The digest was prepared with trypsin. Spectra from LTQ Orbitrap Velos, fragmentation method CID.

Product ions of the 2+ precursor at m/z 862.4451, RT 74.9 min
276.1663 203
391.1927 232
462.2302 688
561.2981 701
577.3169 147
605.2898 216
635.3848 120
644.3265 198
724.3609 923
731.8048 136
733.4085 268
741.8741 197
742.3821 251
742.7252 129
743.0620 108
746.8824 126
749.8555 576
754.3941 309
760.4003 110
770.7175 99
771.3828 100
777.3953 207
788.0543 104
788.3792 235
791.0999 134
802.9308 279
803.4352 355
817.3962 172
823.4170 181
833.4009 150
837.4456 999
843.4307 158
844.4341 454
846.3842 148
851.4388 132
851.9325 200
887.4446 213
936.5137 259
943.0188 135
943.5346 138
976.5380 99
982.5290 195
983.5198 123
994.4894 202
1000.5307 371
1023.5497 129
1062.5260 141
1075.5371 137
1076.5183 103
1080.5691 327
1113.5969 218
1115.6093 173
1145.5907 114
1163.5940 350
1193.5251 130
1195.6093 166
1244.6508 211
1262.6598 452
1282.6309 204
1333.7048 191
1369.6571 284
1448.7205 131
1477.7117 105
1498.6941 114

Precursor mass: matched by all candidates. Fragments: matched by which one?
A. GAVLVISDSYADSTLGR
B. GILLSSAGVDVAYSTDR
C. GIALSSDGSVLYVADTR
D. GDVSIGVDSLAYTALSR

Option C: GIALSSDGSVLYVADTR. The b and y ions that match come to 0 for A, 3 for B, 21 for C and 1 for D.

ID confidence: 99%
Marked peaks: 276.1663 -> y(2), 391.1927 -> y(3), 462.2302 -> y(4), 561.2981 -> y(5), 644.3265 -> b(7), 724.3609 -> y(6), 741.8741 -> y(14)++, 742.3821 -> y(14)++ iso1, 777.3953 -> y(15)++, 788.3792 -> b(9), 837.4456 -> y(7), 887.4446 -> b(10), 936.5137 -> y(8), 1000.5307 -> b(11), 1023.5497 -> y(9), 1080.5691 -> y(10), 1145.5907 -> b(12)-H2O, 1163.5940 -> b(12), 1244.6508 -> b(13)-H2O, 1262.6598 -> b(13), 1282.6309 -> y(12), 1333.7048 -> b(14), 1369.6571 -> y(13), 1448.7205 -> b(15)